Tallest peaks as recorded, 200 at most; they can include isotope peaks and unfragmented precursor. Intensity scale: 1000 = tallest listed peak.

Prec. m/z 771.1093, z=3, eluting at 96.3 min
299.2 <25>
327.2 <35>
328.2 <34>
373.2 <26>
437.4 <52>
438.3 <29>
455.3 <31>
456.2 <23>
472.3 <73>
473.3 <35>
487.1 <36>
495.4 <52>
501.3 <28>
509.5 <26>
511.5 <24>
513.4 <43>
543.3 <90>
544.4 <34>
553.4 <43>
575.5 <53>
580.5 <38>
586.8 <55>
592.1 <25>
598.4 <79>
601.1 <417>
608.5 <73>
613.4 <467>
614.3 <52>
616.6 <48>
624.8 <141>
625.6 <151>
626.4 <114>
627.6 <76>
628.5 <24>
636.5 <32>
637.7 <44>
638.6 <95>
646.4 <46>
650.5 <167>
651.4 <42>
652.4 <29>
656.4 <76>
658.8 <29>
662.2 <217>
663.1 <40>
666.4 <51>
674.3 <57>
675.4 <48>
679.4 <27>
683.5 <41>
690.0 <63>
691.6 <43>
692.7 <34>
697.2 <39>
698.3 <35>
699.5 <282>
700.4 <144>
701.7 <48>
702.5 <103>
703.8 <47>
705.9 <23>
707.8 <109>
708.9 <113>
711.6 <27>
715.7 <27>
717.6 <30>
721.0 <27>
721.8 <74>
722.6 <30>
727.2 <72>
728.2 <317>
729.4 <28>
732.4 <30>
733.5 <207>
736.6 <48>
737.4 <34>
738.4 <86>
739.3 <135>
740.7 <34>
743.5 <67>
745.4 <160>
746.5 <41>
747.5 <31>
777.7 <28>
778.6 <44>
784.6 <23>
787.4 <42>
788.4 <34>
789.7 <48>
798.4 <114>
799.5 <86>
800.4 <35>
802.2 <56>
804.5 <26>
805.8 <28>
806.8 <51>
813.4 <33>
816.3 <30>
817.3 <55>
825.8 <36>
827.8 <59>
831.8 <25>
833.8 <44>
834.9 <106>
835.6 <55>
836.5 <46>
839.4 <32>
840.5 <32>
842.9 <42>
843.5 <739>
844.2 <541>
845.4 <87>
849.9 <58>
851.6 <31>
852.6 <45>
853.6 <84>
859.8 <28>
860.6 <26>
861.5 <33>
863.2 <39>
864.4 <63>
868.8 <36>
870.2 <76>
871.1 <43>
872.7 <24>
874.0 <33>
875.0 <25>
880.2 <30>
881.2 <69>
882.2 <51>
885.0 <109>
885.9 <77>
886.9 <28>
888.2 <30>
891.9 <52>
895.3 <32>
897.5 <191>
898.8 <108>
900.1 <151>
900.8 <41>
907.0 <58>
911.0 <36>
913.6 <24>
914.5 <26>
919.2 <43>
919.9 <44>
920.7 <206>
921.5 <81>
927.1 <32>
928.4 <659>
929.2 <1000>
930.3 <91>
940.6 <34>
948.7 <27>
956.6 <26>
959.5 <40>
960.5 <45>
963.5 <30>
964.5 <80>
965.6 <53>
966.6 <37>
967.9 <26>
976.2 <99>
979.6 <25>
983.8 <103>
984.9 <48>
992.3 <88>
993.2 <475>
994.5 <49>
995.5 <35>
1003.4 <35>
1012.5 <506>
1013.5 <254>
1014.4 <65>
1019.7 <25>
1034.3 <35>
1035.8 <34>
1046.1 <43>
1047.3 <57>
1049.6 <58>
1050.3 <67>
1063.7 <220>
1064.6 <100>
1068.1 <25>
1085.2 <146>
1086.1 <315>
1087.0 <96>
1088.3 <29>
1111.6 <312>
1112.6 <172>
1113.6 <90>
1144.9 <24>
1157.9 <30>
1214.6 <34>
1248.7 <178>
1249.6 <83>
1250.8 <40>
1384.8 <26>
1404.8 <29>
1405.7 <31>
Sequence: DVLKGLPIAGVHVDVVRAPENL
Estimated confidence: 99%
Modified residues: none
Chemical formula: C104H175N29O30
Precursor error: +0.0 ppm
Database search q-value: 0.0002
Species: Schizosaccharomyces pombe
Observed mass: 2310.306 Da
Annotation: y4 472.3; y5 543.3; y5 isotope 544.4; b12^2 601.1; y11^2 624.8; b13^2 650.5; y19^3 662.2; b14^2 707.8; y14^2 738.4; y7 798.4; y16^2 843.5; b17^2 885.0; y8 897.5; y17^2 900.1; b18^2 920.7; y18^2 928.4; b10 964.5; b10 isotope 965.6; y19-H2O^2 983.8; y9 1012.5; y9 isotope 1013.5; b11 1063.7; b11 isotope 1064.6; y10 1111.6; y10 isotope 1112.6; y11 1248.7; y11 isotope 1249.6; y13 1404.8; y13 isotope 1405.7

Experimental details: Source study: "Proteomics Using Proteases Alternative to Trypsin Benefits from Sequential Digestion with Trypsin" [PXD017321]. Biological source: Schizosaccharomyces pombe OY26. Fragment spectra were generated by CID and measured on LTQ Orbitrap Elite. Fragment tolerance: 0.5 m/z.